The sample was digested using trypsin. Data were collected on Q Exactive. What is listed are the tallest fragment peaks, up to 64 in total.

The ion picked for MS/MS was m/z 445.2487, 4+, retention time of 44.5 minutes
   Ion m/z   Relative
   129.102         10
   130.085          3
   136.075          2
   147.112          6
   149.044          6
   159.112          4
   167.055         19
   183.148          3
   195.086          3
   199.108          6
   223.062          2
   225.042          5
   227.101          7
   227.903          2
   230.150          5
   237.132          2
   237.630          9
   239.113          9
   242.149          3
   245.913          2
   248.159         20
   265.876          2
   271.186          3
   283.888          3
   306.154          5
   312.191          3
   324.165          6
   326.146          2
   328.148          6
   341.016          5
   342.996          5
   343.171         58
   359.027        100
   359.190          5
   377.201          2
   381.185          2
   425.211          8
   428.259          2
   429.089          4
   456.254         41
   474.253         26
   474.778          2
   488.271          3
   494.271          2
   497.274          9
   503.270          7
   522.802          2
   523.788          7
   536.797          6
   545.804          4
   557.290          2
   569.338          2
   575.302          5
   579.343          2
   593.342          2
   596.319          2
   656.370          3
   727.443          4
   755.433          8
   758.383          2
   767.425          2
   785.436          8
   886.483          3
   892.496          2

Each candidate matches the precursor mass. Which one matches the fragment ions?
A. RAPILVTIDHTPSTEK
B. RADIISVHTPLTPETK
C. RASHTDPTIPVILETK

Answer: B (RADIISVHTPLTPETK). Matched fragment ions of the b and y series: 3 for A, 16 for B and 3 for C.

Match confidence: secure
Assignments:
147.11,y1
248.16,y2
377.20,y3
474.25,y4
237.63,y4++
575.30,y5
785.44,y7
886.48,y8
343.17,b3
456.25,b4
569.34,b5
656.37,b6
755.43,b7
892.50,b8
497.27,b9++
545.80,b10++
129.10,y1-H2O
130.09,y1-NH3
230.15,y2-H2O
359.19,y3-H2O
557.29,y5-H2O
767.43,y7-H2O
503.27,y9-H2O++
596.32,y11-H2O++
326.15,b3-NH3
488.27,b9-H2O++
536.80,b10-H2O++
593.34,b11-H2O++
428.26,a4
727.44,a7
199.11,int. TP
227.10,int. PE
237.13,int. VH
239.11,int. HT
306.15,int. SVH-H2O
312.19,int. TPL
324.17,int. SVH
328.15,int. TPE
425.21,int. SVHT